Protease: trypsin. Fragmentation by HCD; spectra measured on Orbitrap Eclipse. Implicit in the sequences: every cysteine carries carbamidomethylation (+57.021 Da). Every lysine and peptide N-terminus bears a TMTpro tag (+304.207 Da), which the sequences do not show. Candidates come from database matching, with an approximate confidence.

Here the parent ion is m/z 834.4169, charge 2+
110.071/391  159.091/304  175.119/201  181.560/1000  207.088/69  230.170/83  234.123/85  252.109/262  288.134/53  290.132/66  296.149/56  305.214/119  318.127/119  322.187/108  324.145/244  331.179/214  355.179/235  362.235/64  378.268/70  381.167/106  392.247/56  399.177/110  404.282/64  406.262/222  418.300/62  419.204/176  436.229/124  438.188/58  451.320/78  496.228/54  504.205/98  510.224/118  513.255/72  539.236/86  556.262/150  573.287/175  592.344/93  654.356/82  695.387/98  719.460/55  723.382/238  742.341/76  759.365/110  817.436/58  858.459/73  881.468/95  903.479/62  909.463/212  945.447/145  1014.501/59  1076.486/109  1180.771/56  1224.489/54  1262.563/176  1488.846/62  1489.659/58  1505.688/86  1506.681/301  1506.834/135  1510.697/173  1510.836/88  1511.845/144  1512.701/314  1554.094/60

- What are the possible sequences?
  {"TWMWWHNFR": "99%"}

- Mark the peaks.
  110.071 [immonium H]; 159.091 [immonium W]; 175.119 [y1]; 305.214 [intact tag]; 322.187 [y2]; 378.268 [a1]; 399.177 [internal HNF]; 406.262 [b1]; 419.204 [y3-NH3]; 436.229 [y3]; 438.188 [internal WHN]; 504.205 [internal WMW]; 510.224 [internal WWH]; 556.262 [y4-NH3]; 573.287 [y4]; 592.344 [b2]; 695.387 [a3]; 723.382 [b3]; 742.341 [y5-NH3]; 759.365 [y5]; 881.468 [a4]; 909.463 [b4]; 945.447 [y6]; 1076.486 [y7]; 1262.563 [y8]

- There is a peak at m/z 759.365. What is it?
  At m/z 759.365: y5, corresponding to the last 5 residues (WHNFR), charge 1+.

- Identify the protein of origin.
  Protein arginine N-methyltransferase 5 (PRMT5, O14744), residues 185 to 193.

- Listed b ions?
  b1, b2, b3 and b4.

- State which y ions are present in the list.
  y1, y2, y3, y4, y5, y6, y7 and y8.